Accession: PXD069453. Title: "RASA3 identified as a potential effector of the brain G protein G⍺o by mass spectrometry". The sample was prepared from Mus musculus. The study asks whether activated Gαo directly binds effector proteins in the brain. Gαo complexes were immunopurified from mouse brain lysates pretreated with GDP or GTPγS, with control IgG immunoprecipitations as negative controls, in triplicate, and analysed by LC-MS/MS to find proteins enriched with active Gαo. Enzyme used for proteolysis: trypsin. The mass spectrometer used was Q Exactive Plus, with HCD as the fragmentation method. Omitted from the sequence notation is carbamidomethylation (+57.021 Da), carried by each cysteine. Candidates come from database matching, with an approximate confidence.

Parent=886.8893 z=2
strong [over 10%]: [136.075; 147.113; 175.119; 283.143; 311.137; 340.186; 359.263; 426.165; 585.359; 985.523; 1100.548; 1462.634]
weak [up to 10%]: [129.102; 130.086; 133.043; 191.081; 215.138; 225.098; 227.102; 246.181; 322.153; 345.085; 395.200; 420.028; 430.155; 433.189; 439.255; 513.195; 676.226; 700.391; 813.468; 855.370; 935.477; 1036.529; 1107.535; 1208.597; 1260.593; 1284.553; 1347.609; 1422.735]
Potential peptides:
* YFDSCN(+0.98)GDLDPEIVK, high, 99%
Modifications: deamidation on N6
Chemical formula: C77H113N17O29S
Error: +1.7 ppm
Bonds covered: 11 of 14
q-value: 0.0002
Protein: Cyclin-dependent kinase 5 (Cdk5, P49615)
Protein's organism: Mus musculus
Peaks accounted for:
* 129.102 = y1-H2O
* 130.086 = y1-NH3
* 133.043 = imm(C(cam))
* 136.075 = imm(Y)
* 147.113 = y1
* 227.102 = internal PE
* 246.181 = y2
* 283.143 = a2
* 311.137 = b2
* 340.186 = internal PEI
* 359.263 = y3
* 426.165 = b3
* 439.255 = internal PEIV
* 513.195 = b4
* 585.359 = y5
* 700.391 = y6
* 813.468 = y7
* 985.523 = y9
* 1100.548 = y10
* 1260.593 = y11
* 1347.609 = y12
* 1462.634 = y13